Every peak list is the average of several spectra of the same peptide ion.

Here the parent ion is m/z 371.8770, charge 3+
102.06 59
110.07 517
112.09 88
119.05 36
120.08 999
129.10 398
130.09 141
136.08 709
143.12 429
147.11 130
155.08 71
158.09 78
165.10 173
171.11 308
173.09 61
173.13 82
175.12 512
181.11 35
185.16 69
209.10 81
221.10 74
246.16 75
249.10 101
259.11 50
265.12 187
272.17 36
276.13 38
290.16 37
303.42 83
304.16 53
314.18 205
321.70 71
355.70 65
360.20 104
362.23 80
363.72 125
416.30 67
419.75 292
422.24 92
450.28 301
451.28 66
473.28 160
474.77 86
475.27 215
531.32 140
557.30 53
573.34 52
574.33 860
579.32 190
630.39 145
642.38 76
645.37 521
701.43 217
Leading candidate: FQHAVDRLK (99%)
Formula: C50H80N16O13; Share of listed intensity explained: 34%; Cleavages seen: 6 of 8; Residues the ladder does not order: F1-Q2, R7-L8
Fragment annotation: immonium H 110.07, immonium R-NH3 112.09, immonium F 120.08, y1-H2O 129.10, y1-NH3 130.09, y1 147.11, b2-NH3 259.11, b2 276.13, y3 416.30, y7^2 419.75, y8-H2O^2 474.77, y4 531.32, precursor^2 557.30, y5 630.39, y6 701.43

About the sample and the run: Taxonomy: Escherichia coli. The fragments were produced by HCD.